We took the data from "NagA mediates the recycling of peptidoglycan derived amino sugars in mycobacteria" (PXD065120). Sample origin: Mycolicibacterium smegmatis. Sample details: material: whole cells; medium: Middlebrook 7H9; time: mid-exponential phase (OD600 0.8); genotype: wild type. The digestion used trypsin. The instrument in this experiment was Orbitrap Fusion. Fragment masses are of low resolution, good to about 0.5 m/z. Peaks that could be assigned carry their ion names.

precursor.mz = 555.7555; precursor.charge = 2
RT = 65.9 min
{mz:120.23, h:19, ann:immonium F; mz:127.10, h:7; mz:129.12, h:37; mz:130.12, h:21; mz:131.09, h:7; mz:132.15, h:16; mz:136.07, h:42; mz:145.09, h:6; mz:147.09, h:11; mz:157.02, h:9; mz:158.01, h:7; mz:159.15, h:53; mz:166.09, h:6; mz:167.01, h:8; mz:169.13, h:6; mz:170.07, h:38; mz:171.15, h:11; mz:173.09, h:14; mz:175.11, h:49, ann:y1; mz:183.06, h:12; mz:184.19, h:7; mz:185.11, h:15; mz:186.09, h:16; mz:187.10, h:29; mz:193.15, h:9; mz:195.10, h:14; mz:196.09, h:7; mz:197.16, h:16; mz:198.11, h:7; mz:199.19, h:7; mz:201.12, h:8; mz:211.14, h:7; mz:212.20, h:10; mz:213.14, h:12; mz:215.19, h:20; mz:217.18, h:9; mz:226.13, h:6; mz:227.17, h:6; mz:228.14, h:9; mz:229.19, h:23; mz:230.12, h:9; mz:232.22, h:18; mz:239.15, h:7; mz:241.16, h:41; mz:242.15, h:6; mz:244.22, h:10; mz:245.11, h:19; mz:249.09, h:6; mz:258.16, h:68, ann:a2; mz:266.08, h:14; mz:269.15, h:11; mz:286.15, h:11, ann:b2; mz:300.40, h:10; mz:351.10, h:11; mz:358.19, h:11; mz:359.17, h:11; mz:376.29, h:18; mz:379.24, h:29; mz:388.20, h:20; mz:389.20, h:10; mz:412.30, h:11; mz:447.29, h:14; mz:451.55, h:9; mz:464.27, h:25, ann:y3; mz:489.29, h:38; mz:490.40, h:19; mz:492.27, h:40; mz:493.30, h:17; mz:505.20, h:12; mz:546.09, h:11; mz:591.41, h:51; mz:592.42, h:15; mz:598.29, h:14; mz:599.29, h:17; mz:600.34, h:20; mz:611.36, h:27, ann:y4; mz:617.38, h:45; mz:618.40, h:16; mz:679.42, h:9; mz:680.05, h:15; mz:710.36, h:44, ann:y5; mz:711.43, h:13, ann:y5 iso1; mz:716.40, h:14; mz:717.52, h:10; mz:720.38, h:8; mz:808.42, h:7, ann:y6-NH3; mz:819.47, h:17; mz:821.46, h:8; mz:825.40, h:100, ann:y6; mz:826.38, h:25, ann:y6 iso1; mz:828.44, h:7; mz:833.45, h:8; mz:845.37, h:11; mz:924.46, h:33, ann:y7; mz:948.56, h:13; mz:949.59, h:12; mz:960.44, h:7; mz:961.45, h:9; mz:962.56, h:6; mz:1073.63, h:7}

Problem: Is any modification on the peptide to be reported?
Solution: Yes: carbamidomethylation on C6.

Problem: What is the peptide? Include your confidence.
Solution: WVDVFC(cam)ER (0.99)

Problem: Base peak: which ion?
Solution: The peak at m/z 825.40 belongs to y6, i.e. the last 6 residues (DVFCER), charge 1+.

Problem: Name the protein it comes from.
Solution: Imidazolonepropionase (hutI, A0QRN6), residues 195 to 202.

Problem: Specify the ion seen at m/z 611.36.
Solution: m/z 611.36: y4, the last 4 residues (FCER), charge 1+.